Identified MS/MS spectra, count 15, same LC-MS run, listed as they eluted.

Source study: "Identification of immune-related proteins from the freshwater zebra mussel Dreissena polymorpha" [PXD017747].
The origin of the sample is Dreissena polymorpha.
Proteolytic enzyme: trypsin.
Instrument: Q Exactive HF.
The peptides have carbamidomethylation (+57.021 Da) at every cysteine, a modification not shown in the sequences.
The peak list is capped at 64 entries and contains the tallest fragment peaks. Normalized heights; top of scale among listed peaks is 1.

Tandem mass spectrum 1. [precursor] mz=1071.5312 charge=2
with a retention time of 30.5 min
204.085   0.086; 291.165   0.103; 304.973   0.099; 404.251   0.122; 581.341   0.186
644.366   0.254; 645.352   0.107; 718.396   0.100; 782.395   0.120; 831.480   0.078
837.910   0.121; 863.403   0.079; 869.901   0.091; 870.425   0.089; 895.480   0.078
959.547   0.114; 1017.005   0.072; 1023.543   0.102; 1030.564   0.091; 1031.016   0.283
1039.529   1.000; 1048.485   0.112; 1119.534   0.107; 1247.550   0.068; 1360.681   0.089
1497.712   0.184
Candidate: M(+15.99)REIVHIQAGQCGNQIGSK (0.90)
Mods: oxidation on M1; Organism: Dreissena polymorpha
Fragment annotation:
* 291.165 = y3
* 404.251 = y4
* 581.341 = b5-CH4SO
* 718.396 = b6-CH4SO
* 782.395 = b6
* 831.480 = b7-CH4SO
* 863.403 = y8
* 869.901 = b15++
* 895.480 = b7
* 959.547 = b8-CH4SO
* 1023.543 = b8
* 1039.529 = p-CH4SO++
* 1048.485 = y10
* 1119.534 = y11
* 1360.681 = y13
* 1497.712 = y14

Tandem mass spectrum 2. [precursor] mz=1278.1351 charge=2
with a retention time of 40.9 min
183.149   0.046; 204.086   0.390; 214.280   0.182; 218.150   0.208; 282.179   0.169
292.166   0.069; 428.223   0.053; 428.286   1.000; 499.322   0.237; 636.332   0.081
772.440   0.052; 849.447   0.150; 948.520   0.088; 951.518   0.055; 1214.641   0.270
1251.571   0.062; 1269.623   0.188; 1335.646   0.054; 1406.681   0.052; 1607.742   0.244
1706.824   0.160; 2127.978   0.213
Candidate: YKKTDNVVSNASCTTNCLAPLAK (0.90)
Mods: only the fixed ones; Organism: Dreissena polymorpha
Fragment annotation:
* 218.150 = y2
* 282.179 = LAP internal
* 292.166 = b2
* 428.286 = y4
* 499.322 = y5
* 636.332 = b5
* 772.440 = y7
* 849.447 = b7
* 948.520 = b8
* 1269.623 = p-NH3++
* 1335.646 = y12
* 1406.681 = y13
* 1607.742 = y15
* 1706.824 = y16
* 2127.978 = b19

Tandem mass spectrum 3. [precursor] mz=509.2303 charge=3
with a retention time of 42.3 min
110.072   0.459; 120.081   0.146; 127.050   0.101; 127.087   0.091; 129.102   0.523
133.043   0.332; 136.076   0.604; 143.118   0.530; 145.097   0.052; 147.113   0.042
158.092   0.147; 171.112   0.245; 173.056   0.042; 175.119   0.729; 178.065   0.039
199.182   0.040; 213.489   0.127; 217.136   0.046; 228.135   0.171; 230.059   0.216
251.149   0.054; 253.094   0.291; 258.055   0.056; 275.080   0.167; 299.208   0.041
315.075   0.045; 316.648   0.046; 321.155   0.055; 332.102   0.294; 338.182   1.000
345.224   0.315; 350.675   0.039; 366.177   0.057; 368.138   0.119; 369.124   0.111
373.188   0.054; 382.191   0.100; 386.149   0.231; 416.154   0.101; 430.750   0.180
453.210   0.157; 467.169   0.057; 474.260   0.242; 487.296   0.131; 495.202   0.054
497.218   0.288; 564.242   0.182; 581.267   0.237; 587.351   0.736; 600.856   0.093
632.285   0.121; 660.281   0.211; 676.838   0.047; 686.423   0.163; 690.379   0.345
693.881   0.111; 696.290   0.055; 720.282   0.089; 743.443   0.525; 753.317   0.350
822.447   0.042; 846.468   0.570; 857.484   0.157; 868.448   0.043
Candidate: MLHDYIGDQDYR (0.99)
Mods: none; Organism: Dreissena polymorpha
Fragment annotation:
* 110.072 = immonium H
* 136.076 = immonium Y
* 158.092 = y1-NH3
* 175.119 = y1
* 217.136 = a2
* 321.155 = y2-NH3
* 338.182 = y2
* 366.177 = LHD internal
* 382.191 = b3
* 416.154 = HDY internal
* 453.210 = y3
* 497.218 = b4
* 564.242 = y4-NH3
* 581.267 = y4
* 632.285 = a5
* 660.281 = b5
* 696.290 = y5
* 753.317 = y6
Looks chimeric with: CNGVLEGIR, 2+, precursor 509.26. Ions: b2 275.080, b3 332.102, y3 345.224, y5 587.351, y6 686.423, y7 743.443, y8 857.484

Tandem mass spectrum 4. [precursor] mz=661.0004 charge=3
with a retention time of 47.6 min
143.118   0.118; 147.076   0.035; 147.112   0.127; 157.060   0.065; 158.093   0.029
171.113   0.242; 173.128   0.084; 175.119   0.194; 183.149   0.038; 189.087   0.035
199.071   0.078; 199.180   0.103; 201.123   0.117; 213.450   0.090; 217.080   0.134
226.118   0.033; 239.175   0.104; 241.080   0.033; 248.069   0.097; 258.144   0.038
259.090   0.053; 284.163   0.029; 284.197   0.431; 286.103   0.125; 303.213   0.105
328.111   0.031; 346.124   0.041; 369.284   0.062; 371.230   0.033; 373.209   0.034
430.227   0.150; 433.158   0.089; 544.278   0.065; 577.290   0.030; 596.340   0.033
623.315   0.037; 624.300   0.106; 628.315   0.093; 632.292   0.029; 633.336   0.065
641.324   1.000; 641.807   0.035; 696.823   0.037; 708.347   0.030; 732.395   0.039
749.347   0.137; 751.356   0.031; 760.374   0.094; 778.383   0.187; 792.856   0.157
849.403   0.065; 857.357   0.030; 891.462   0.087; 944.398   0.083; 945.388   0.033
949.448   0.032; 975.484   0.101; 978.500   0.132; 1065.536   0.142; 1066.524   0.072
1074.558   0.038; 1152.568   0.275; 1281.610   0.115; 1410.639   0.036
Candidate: LGLLSSEESSSLHPNGPEK (0.99)
Mods: none
Fragment annotation:
* 143.118 = a2
* 147.112 = y1
* 171.113 = b2
* 173.128 = LS-CO internal
* 189.087 = SE-CO internal
* 199.071 = SE-H2O internal
* 201.123 = LS internal
* 217.080 = SE internal
* 241.080 = EE-H2O internal
* 258.144 = y2-H2O
* 259.090 = EE internal
* 284.197 = b3
* 328.111 = SEE-H2O internal
* 346.124 = SEE internal
* 371.230 = GLLS internal
* 373.209 = y3
* 430.227 = y4
* 433.158 = SSEE internal
* 544.278 = y5
* 623.315 = y6-H2O
* 624.300 = y6-NH3
* 632.292 = y12-H2O++
* 641.324 = y6
* 696.823 = y13-H2O++
* 749.347 = y14++
* 760.374 = y7-H2O
* 778.383 = y7
* 792.856 = y15++
* 849.403 = y16++
* 891.462 = y8
* 978.500 = y9
* 1065.536 = y10
* 1152.568 = y11
* 1281.610 = y12
* 1410.639 = y13

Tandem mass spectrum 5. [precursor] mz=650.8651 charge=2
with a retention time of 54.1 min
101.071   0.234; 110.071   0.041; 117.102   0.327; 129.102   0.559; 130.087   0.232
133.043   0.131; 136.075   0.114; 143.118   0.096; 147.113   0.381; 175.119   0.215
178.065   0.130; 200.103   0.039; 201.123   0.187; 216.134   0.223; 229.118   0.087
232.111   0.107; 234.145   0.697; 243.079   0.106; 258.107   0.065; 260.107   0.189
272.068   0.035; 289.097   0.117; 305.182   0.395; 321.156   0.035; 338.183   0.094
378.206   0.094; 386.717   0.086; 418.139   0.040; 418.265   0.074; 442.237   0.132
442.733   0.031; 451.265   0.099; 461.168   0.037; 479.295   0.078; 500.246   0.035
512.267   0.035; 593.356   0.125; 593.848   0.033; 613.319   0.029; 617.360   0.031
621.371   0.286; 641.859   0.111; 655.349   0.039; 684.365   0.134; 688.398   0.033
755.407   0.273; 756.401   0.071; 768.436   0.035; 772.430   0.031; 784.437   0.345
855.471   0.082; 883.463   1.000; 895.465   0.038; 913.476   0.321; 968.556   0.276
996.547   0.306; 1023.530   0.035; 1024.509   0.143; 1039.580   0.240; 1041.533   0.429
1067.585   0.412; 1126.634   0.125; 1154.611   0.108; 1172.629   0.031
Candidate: DLDRIAAQIASK (0.99)
Mods: none; Organism: Dreissena polymorpha
Fragment annotation:
* 101.071 = immonium Q
* 129.102 = y1-H2O
* 130.087 = y1-NH3
* 147.113 = y1
* 200.103 = AQ internal
* 201.123 = a2
* 216.134 = y2-H2O
* 229.118 = b2
* 234.145 = y2
* 305.182 = y3
* 378.206 = b7++
* 418.265 = y4
* 442.237 = b8++
* 479.295 = y9++
* 500.246 = b4
* 593.356 = y11++
* 617.360 = y6
* 641.859 = p-H2O++
* 684.365 = b6
* 688.398 = y7
* 755.407 = b7
* 855.471 = a8
* 883.463 = b8
* 968.556 = a9
* 996.547 = b9
* 1067.585 = b10
* 1154.611 = b11
Looks chimeric with: VCQEYGLLYR, 2+, precursor 650.82. Ions: y1 175.119, b2 260.107, y2 338.183, y3 451.265, y5 621.371, y6 784.437, y7 913.476, y8 1041.533

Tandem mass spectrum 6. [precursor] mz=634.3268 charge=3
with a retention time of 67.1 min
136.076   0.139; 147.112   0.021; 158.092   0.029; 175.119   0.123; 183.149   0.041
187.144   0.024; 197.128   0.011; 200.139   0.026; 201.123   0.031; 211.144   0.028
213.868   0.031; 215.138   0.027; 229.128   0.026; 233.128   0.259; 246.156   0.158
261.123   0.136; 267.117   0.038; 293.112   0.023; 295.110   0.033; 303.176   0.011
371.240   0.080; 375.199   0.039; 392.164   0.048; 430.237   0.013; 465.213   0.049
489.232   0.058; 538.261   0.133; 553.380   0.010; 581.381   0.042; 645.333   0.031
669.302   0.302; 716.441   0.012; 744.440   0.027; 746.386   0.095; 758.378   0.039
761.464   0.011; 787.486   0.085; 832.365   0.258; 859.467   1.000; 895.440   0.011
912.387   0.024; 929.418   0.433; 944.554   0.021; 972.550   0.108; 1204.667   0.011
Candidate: ITRPLYDIPYMYEAR (0.99)
Mods: none; Organism: Dreissena polymorpha
Fragment annotation:
* 136.076 = immonium Y
* 158.092 = y1-NH3
* 175.119 = y1
* 183.149 = PL-CO internal
* 187.144 = a2
* 197.128 = b2-H2O
* 211.144 = PL internal
* 215.138 = b2
* 229.128 = y2-NH3
* 246.156 = y2
* 261.123 = y4-NH3++
* 267.117 = YM-CO internal
* 293.112 = YE internal
* 295.110 = YM internal
* 371.240 = b3
* 375.199 = y3
* 392.164 = PYM internal
* 430.237 = b7++
* 465.213 = y7++
* 489.232 = PLYD internal
* 538.261 = y4
* 553.380 = a5
* 581.381 = b5
* 669.302 = y5
* 716.441 = a6
* 744.440 = b6
* 832.365 = y6
* 859.467 = b7
* 912.387 = y7-NH3
* 929.418 = y7
* 944.554 = a8
* 972.550 = b8

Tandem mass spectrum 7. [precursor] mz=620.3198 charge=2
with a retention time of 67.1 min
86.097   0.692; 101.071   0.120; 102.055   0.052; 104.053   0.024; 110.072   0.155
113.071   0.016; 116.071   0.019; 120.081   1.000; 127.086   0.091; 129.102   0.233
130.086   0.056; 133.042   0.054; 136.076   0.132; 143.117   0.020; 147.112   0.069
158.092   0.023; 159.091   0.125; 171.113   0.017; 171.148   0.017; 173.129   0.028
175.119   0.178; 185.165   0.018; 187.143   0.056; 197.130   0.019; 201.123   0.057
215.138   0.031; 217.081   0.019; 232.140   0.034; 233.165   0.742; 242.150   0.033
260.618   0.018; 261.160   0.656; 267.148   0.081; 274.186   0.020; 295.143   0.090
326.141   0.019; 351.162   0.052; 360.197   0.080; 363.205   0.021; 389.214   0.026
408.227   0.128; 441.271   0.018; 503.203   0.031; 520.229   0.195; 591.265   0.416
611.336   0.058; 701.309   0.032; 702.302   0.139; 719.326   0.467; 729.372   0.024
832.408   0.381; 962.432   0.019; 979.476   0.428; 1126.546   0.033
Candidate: LFFLQACQGR (0.99)
Mods: only the fixed ones; Organism: Dreissena polymorpha
Fragment annotation:
* 86.097 = immonium L/I
* 101.071 = immonium Q
* 120.081 = immonium F
* 133.042 = immonium C(cam)
* 158.092 = y1-NH3
* 175.119 = y1
* 232.140 = y2
* 233.165 = a2
* 242.150 = LQ internal
* 261.160 = b2
* 267.148 = FF-CO internal
* 295.143 = FF internal
* 360.197 = y3
* 408.227 = b3
* 503.203 = y4-NH3
* 520.229 = y4
* 591.265 = y5
* 702.302 = y6-NH3
* 719.326 = y6
* 832.408 = y7
* 979.476 = y8
* 1126.546 = y9

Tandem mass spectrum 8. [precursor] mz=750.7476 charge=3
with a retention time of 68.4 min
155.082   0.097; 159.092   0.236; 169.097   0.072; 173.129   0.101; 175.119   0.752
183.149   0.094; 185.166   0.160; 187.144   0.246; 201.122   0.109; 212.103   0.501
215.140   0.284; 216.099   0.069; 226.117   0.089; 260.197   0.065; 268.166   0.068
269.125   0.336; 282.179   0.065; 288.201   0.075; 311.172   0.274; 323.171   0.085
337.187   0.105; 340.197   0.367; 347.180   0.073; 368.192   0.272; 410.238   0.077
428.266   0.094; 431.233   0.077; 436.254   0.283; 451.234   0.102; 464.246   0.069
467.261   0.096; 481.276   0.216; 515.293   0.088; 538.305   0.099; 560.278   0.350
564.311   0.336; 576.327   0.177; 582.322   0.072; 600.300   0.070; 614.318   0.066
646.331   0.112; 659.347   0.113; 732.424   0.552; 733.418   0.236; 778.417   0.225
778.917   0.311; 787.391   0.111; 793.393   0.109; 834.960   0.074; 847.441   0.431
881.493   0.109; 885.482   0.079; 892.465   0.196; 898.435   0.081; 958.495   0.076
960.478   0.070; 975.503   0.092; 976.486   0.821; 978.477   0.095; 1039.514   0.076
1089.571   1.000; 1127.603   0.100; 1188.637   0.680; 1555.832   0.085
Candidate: IGPNVTIGPNVVIEDGVCIKR (0.99)
Mods: only the fixed ones; Organism: Dreissena polymorpha
Fragment annotation:
* 155.082 = GP internal
* 173.129 = VT-CO internal
* 175.119 = y1
* 187.144 = TI-CO internal
* 201.122 = VT internal
* 212.103 = PN internal
* 215.140 = TI internal
* 268.166 = b3
* 269.125 = GPN internal
* 311.172 = PNV internal
* 368.192 = GPNV internal
* 410.238 = PNVV internal
* 464.246 = b5-NH3
* 481.276 = b5
* 564.311 = b6-H2O
* 576.327 = y4
* 582.322 = b6
* 732.424 = y6
* 778.417 = y14++
* 778.917 = y14++ isotope
* 834.960 = y15++
* 847.441 = y7
* 885.482 = y16++
* 976.486 = y8
* 1089.571 = y9
* 1188.637 = y10
* 1555.832 = y14

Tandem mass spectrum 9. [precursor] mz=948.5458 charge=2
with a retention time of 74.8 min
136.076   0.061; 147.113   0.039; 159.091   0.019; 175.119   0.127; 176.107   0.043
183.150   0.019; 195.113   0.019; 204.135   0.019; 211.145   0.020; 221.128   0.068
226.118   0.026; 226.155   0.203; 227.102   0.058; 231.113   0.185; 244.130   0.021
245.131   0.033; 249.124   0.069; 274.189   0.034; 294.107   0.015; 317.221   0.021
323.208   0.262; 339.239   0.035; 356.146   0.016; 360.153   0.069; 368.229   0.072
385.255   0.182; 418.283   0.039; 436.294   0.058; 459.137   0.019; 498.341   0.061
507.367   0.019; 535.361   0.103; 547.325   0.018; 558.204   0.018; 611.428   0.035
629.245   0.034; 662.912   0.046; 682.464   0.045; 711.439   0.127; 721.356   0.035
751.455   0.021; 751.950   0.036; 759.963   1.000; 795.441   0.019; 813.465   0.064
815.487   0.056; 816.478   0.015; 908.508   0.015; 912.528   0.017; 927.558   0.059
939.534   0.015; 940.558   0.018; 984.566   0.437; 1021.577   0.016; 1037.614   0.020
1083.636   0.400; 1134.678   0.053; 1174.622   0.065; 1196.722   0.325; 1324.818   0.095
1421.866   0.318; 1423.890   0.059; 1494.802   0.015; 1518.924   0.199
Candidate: FTEPPKLVGNMALLPLR (0.99)
Mods: none; Organism: Dreissena polymorpha
Fragment annotation:
* 175.119 = y1
* 183.150 = LP-CO internal
* 195.113 = PP internal
* 211.145 = LP internal
* 221.128 = a2
* 226.155 = PK internal
* 227.102 = EP internal
* 231.113 = b2-H2O
* 249.124 = b2
* 323.208 = PPK internal
* 339.239 = PKL internal
* 360.153 = b3-H2O
* 368.229 = y3-NH3
* 385.255 = y3
* 436.294 = PPKL internal
* 498.341 = y4
* 535.361 = PPKLV internal
* 611.428 = y5
* 662.912 = y12++
* 682.464 = y6
* 711.439 = y13++
* 751.455 = y14-NH3++
* 751.950 = y14-NH3++ isotope
* 759.963 = y14++
* 795.441 = b7-H2O
* 815.487 = y15-H2O++
* 912.528 = b8
* 927.558 = y8
* 939.534 = p-H2O++
* 984.566 = y9
* 1083.636 = y10
* 1196.722 = y11
* 1324.818 = y12
* 1421.866 = y13
* 1494.802 = b14-NH3
* 1518.924 = y14

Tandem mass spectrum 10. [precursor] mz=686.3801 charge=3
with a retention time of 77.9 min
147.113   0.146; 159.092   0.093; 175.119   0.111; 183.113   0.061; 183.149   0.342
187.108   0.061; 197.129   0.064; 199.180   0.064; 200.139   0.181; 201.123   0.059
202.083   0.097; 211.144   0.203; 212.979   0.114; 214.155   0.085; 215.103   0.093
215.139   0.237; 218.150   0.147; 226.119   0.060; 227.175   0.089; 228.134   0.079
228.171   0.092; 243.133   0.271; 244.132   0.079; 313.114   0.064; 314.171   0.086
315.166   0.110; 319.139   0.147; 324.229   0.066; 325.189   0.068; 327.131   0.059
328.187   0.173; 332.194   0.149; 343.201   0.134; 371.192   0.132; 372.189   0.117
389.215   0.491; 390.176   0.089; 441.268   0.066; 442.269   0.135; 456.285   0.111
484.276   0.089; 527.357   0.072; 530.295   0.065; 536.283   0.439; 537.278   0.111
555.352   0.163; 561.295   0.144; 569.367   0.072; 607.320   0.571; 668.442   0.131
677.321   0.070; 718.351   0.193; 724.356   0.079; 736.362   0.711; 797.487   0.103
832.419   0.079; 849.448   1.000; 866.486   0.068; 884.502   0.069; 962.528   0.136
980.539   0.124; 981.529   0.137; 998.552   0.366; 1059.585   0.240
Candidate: VKDVILESNPLLEAFGNAK (0.99)
Mods: none; Organism: Dreissena polymorpha
Fragment annotation:
* 147.113 = y1
* 187.108 = DV-CO internal
* 199.180 = IL-CO internal
* 200.139 = y2-H2O
* 201.123 = y2-NH3
* 202.083 = SN internal
* 211.144 = b2-NH3
* 215.103 = DV internal
* 215.139 = LE-CO internal
* 218.150 = y2
* 227.175 = IL internal
* 228.171 = b2
* 243.133 = LE internal
* 244.132 = KD internal
* 314.171 = LEA internal
* 315.166 = y3-NH3
* 319.139 = FGN internal
* 324.229 = PLL internal
* 325.189 = b3-H2O
* 328.187 = DVI internal
* 332.194 = y3
* 343.201 = b3
* 372.189 = y4-NH3
* 389.215 = y4
* 390.176 = AFGN internal
* 441.268 = DVIL internal
* 442.269 = b4
* 456.285 = KDVI internal
* 527.357 = a5
* 530.295 = y10++
* 536.283 = y5
* 555.352 = b5
* 607.320 = y6
* 718.351 = y7-H2O
* 736.362 = y7
* 832.419 = y8-NH3
* 849.448 = y8
* 884.502 = b8
* 962.528 = y9
* 980.539 = b9-H2O
* 981.529 = b9-NH3
* 998.552 = b9
* 1059.585 = y10

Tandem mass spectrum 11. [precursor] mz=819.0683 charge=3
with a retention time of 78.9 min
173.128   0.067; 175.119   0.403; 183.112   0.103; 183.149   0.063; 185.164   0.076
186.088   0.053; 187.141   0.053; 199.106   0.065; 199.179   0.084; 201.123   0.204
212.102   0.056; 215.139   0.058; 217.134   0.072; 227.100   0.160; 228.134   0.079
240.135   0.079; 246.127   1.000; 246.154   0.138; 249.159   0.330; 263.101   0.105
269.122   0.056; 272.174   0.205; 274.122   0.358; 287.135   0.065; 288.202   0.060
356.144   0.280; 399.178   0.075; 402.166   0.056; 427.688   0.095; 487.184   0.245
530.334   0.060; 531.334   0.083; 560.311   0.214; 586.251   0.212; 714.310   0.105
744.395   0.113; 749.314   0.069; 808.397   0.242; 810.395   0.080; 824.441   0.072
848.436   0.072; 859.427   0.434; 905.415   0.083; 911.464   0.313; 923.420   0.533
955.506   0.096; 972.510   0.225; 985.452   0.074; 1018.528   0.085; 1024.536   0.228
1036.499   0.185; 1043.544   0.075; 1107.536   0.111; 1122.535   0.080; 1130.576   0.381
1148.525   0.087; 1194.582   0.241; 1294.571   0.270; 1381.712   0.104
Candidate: IYPEEMVQTGISAIDTM(+15.99)NSIAR (0.90)
Mods: oxidation on M17; Organism: Dreissena polymorpha
Fragment annotation:
* 175.119 = y1
* 246.154 = y2
* 249.159 = a2
* 269.122 = QTG-H2O internal
* 287.135 = QTG internal
* 356.144 = PEE internal
* 487.184 = PEEM internal
* 560.311 = y5
* 586.251 = PEEMV internal
* 714.310 = PEEMVQ internal
* 744.395 = y7-CH4SO
* 808.397 = y7
* 859.427 = y8-CH4SO
* 905.415 = y8-H2O
* 923.420 = y8
* 972.510 = y9-CH4SO
* 1036.499 = y9
* 1043.544 = y10-CH4SO
* 1107.536 = y10
* 1130.576 = y11-CH4SO
* 1148.525 = b10
* 1194.582 = y11

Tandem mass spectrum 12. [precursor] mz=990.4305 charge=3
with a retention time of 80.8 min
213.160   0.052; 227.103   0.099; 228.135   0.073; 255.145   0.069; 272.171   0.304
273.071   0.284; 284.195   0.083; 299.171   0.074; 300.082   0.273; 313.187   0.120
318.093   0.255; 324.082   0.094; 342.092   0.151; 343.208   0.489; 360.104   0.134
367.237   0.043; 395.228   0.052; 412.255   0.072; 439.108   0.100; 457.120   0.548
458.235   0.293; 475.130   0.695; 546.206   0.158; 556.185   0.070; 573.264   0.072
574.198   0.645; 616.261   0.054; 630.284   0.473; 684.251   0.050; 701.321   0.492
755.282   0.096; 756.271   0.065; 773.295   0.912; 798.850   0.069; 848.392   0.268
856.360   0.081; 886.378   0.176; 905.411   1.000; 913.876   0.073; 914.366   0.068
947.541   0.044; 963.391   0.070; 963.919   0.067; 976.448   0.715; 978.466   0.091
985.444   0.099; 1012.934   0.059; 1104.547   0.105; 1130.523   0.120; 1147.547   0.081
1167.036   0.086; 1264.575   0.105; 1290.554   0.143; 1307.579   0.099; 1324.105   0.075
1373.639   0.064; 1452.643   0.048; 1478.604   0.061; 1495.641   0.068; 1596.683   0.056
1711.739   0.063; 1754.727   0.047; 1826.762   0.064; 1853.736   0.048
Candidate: (+42.01)-CDEDVAALVIDNGSGM(+15.99)CKAGFAGDDAPR (0.90)
Mods: acetylation on the N-terminus and oxidation on M16; Organism: Dreissena polymorpha
Fragment annotation:
* 255.145 = y2-NH3
* 272.171 = y2
* 284.195 = ALV internal
* 342.092 = DED-H2O internal
* 343.208 = y3
* 360.104 = DED internal
* 458.235 = y4
* 573.264 = y5
* 630.284 = y6
* 701.321 = y7
* 848.392 = y8
* 905.411 = y9
* 976.448 = y10
* 1104.547 = y11
* 1264.575 = y12

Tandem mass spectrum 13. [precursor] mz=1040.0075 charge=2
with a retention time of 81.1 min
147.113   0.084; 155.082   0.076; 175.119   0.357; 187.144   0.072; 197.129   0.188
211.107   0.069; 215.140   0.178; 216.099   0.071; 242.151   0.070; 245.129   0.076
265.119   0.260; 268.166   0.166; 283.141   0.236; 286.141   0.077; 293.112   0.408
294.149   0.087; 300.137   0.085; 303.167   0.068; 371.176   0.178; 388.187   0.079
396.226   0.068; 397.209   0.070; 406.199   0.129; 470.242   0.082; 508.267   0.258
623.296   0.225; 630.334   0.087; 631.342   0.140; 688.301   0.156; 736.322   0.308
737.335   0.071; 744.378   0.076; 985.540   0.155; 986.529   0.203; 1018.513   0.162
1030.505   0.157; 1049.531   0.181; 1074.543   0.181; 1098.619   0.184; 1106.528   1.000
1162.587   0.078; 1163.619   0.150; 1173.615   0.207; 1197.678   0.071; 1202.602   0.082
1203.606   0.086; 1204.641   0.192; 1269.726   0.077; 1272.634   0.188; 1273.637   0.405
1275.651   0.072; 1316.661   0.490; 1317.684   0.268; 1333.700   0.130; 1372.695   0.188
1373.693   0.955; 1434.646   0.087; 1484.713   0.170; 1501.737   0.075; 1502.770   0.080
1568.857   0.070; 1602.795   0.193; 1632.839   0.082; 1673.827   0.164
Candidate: EYIATQGPLPGTIDDFWR (0.90)
Mods: none
Fragment annotation:
* 155.082 = GP internal
* 175.119 = y1
* 187.144 = TI-CO internal
* 197.129 = TI-H2O internal
* 215.140 = TI internal
* 265.119 = a2
* 268.166 = GPL internal
* 283.141 = QGP internal
* 293.112 = b2
* 388.187 = b3-H2O
* 396.226 = QGPL internal
* 406.199 = b3
* 508.267 = y3
* 623.296 = y4
* 1106.528 = y9
* 1202.602 = y10-NH3
* 1203.606 = y10-NH3 isotope
* 1316.661 = y11
* 1373.693 = y12
* 1484.713 = y13-NH3
* 1501.737 = y13
* 1602.795 = y14
* 1673.827 = y15

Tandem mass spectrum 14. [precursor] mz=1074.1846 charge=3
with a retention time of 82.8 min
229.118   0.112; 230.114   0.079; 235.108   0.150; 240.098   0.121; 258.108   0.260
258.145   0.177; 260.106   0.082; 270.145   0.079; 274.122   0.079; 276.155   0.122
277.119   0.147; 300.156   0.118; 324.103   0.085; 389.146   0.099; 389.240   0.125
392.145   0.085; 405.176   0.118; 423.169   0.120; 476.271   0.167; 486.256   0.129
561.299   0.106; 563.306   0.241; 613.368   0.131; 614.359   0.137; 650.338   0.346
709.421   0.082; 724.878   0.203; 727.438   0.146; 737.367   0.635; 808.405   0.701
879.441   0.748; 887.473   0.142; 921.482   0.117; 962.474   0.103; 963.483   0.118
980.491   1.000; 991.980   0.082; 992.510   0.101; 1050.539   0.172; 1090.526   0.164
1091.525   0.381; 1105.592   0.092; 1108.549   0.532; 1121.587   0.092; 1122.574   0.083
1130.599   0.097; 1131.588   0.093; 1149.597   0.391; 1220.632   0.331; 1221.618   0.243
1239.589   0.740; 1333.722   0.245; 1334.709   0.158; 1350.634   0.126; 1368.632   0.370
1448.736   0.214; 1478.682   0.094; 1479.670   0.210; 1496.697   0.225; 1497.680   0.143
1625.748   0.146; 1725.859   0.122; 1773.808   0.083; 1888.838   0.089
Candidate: DIKEKLCYVALDFEQEMQTAASSSSLEK (0.99)
Mods: only the fixed ones
Fragment annotation:
* 229.118 = b2
* 230.114 = QT internal
* 240.098 = EQ-H2O internal
* 258.108 = EQ internal
* 258.145 = y2-H2O
* 260.106 = MQ internal
* 274.122 = LC internal
* 276.155 = y2
* 277.119 = FE internal
* 300.156 = ALD internal
* 324.103 = CY internal
* 389.146 = QEM internal
* 389.240 = y3
* 392.145 = DFE internal
* 405.176 = FEQ internal
* 423.169 = CYV internal
* 476.271 = y4
* 486.256 = b4
* 563.306 = y5
* 614.359 = b5
* 650.338 = y6
* 709.421 = b6-H2O
* 724.878 = b12++
* 727.438 = b6
* 737.367 = y7
* 808.405 = y8
* 879.441 = y9
* 887.473 = b7
* 962.474 = y10-H2O
* 963.483 = y10-H2O isotope
* 980.491 = y10
* 1050.539 = b8
* 1090.526 = y11-H2O
* 1091.525 = y11-NH3
* 1108.549 = y11
* 1131.588 = b9-H2O
* 1149.597 = b9
* 1220.632 = b10
* 1239.589 = y12
* 1333.722 = b11
* 1350.634 = y13-H2O
* 1368.632 = y13
* 1448.736 = b12
* 1478.682 = y14-H2O
* 1479.670 = y14-NH3
* 1496.697 = y14
* 1625.748 = y15

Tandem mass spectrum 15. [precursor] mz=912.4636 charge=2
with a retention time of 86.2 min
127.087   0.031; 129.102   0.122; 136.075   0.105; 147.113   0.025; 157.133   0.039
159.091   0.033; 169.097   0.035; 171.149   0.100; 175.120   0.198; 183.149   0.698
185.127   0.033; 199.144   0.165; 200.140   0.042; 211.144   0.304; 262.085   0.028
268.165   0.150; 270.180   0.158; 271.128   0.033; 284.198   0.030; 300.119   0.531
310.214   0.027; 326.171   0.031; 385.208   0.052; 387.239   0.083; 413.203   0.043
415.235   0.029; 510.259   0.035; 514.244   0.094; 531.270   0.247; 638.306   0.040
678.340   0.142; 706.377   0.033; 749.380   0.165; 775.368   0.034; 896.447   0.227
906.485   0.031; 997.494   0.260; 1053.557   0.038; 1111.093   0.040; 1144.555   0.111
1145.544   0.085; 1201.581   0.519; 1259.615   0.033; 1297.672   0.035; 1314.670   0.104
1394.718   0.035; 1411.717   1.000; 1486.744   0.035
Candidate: SDPIPLGFTFAFPCVR (0.99)
Mods: only the fixed ones; Organism: Dreissena polymorpha
Fragment annotation:
* 175.120 = y1
* 183.149 = PI-CO internal
* 211.144 = PI internal
* 268.165 = PLG internal
* 300.119 = b3
* 326.171 = DPI internal
* 385.208 = a4
* 413.203 = b4
* 415.235 = PLGF internal
* 510.259 = b5
* 514.244 = y4-NH3
* 531.270 = y4
* 678.340 = y5
* 749.380 = y6
* 896.447 = y7
* 997.494 = y8
* 1144.555 = y9
* 1201.581 = y10
* 1314.670 = y11
* 1411.717 = y12